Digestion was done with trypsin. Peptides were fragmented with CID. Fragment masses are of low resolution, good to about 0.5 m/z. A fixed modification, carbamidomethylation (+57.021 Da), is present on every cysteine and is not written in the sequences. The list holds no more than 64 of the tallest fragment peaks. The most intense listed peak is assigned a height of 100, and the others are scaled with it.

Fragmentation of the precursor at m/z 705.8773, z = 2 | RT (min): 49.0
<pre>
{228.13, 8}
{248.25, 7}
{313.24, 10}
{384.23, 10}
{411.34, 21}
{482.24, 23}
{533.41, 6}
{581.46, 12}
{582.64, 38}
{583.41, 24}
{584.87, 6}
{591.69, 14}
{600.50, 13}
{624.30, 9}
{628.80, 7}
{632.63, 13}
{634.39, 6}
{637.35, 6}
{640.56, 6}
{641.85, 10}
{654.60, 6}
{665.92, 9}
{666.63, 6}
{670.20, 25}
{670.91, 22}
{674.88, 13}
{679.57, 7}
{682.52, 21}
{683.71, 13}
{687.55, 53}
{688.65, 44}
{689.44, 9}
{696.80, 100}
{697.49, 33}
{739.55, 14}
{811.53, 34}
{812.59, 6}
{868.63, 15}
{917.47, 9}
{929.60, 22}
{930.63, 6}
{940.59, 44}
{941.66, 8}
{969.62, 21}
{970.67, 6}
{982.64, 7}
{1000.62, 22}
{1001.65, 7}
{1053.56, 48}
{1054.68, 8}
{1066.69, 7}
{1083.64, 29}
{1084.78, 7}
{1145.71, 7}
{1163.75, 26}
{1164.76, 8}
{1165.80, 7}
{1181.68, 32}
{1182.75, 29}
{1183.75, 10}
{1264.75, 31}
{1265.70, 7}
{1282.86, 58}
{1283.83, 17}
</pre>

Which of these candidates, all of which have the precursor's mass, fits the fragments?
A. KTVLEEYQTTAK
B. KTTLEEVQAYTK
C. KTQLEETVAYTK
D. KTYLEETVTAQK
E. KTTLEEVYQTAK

Pick C, KTQLEETVAYTK.

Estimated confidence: 99%
Fragment assignments: {"248.25": "y2", "411.34": "y3", "482.24": "y4", "581.46": "y5", "582.64": "b10++ or y10-H2O++", "591.69": "y10++", "600.50": "b5", "641.85": "y11++", "682.52": "y6", "696.80": "parent-H2O++", "811.53": "y7", "929.60": "b8", "930.63": "b8 M+1", "940.59": "y8", "941.66": "y8 M+1", "982.64": "b9-H2O", "1000.62": "b9", "1001.65": "b9 M+1", "1053.56": "y9", "1054.68": "y9 M+1", "1145.71": "b10-H2O", "1163.75": "b10", "1164.76": "b10 M+1", "1181.68": "y10", "1182.75": "y10 M+1", "1264.75": "b11", "1282.86": "y11", "1283.83": "y11 M+1"}